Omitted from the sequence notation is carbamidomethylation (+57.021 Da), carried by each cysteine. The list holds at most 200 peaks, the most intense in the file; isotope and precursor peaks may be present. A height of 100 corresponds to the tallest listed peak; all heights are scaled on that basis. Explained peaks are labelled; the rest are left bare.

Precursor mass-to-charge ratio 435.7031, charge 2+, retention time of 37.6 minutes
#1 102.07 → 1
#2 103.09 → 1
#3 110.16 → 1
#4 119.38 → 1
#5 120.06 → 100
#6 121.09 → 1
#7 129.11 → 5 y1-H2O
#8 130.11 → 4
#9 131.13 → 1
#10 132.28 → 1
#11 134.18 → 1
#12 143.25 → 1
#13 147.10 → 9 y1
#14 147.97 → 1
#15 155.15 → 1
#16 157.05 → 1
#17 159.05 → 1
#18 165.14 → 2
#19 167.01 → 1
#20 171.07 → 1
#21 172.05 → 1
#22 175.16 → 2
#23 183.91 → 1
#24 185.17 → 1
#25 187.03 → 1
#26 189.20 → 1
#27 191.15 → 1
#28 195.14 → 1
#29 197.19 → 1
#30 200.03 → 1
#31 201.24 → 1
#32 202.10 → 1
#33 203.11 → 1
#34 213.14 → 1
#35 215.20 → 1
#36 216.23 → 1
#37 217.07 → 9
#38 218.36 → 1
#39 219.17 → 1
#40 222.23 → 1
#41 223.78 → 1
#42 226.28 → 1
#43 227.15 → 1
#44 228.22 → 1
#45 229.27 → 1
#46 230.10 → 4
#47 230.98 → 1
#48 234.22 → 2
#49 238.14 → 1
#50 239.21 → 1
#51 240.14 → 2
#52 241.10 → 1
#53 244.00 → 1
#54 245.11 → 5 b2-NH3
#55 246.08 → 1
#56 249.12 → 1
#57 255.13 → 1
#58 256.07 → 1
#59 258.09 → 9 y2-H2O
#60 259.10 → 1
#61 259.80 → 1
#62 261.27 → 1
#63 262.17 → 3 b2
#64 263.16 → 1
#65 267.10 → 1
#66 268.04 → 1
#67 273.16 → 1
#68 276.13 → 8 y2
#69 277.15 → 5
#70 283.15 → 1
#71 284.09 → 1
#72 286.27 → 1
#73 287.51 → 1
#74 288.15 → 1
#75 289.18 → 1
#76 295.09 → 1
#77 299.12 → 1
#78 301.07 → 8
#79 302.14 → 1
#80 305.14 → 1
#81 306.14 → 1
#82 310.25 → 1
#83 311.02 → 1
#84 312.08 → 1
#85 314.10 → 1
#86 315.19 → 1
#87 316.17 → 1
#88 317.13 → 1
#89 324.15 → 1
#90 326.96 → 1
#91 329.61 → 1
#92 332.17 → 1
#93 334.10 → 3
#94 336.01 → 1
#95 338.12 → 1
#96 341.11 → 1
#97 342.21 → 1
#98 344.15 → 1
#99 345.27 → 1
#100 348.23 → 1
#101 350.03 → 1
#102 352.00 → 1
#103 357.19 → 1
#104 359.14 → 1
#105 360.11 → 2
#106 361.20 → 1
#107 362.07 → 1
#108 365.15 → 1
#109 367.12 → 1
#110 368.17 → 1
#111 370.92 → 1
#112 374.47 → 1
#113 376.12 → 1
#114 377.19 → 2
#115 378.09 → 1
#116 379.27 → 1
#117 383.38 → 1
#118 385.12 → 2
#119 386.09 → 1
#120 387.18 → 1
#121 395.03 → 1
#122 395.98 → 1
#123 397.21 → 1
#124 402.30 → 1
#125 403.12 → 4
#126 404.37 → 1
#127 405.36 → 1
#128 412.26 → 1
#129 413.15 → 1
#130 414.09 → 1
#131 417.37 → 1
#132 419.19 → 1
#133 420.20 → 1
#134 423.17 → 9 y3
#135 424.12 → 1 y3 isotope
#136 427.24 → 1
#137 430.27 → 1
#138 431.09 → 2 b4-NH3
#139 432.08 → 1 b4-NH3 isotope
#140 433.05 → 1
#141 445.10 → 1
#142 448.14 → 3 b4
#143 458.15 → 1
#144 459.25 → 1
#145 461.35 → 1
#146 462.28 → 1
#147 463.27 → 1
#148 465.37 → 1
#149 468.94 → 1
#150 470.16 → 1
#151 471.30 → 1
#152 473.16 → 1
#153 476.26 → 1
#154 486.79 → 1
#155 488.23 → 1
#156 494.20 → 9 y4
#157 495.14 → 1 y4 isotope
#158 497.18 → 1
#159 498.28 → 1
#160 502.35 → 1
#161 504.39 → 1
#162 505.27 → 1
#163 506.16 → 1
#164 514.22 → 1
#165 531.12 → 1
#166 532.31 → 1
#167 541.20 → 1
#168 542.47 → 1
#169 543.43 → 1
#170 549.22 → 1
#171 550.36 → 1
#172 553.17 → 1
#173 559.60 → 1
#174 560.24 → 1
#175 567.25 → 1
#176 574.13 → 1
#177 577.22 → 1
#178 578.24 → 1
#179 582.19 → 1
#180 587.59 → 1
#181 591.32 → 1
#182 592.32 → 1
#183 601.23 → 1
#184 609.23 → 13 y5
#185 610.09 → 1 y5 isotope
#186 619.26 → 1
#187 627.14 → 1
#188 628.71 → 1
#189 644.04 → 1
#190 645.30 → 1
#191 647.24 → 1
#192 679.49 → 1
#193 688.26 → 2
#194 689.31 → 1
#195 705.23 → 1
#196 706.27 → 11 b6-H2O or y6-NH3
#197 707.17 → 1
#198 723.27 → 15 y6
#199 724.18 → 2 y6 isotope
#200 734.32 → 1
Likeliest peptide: FNDAFEK (prob. 0.99)
Modified residues: none
Theoretical neutral mass: 869.3919 Da
Bonds covered: 6 of 6
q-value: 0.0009

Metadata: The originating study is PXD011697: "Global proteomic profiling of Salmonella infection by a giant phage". The sample originates from Salmonella phage SPN3US. Recorded for this sample: material: cells; medium: M9CA medium with glucose. The protein sample was treated with trypsin for digestion. Note that the instrument was Orbitrap Fusion Lumos. Expect fragment mass errors of up to 0.5 m/z.